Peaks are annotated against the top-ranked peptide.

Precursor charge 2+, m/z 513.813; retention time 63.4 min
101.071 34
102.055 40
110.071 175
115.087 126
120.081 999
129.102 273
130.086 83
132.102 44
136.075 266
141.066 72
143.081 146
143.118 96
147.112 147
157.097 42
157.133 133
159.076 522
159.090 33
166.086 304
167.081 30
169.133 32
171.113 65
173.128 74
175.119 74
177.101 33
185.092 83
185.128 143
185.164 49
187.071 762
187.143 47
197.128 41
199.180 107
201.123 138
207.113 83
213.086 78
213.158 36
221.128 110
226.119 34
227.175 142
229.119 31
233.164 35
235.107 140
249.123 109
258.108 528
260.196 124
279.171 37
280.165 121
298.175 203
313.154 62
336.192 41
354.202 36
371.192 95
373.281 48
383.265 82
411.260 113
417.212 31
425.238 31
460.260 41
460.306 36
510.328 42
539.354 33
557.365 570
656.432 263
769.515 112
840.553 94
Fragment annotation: 147.112 [y1 +K], 260.196 [y2 +L], 373.281 [y3 +L], 557.365 [y5 +PS], 656.432 [y6 +V], 769.515 [y7 +L], 840.553 [y8 +A], 187.071 [b2 +DA], 258.108 [b3 +A], 371.192 [b4 +L], 129.102 [y1-H2O], 130.086 [y1-NH3], 539.354 [y5-H2O], 159.076 [a2], 280.165 [PSL-H2O internal], 298.175 [PSL internal], 411.260 [PSLL internal]
Candidates:
#1 DAALVPSLLK - 0.99
Modified residues: none; Molecular formula: C47H83N11O14; Calculated monoisotopic mass: 1025.6121 Da; Bond coverage: 7 of 9; Organism: Drosophila melanogaster; Order taken from the database: D1-A2, P6-S7

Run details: The biological material was derived from Drosophila melanogaster. The digesting enzyme was trypsin. Precursors were fragmented using HCD; instrument: Q Exactive.